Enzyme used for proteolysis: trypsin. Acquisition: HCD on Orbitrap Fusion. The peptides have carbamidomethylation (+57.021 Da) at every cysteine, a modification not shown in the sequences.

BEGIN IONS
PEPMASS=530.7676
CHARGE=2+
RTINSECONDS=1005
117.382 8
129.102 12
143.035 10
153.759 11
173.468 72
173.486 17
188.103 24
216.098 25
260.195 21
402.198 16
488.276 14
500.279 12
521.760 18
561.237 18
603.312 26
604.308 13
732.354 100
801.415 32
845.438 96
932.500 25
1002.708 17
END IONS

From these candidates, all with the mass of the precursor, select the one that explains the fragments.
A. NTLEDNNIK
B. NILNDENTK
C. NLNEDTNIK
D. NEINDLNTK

NTLEDNNIK, choice A. The number of matched b and y ions is 6 for A, 0 for B, 1 for C and 0 for D.

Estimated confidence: 99%
Assigned peaks:
m/z 260.195: y2 +IK
m/z 488.276: y4 +NN
m/z 603.312: y5 +D
m/z 732.354: y6 +E
m/z 845.438: y7 +L
m/z 216.098: b2 +NT
m/z 129.102: y1-H2O
m/z 188.103: a2
m/z 521.760: p-H2O++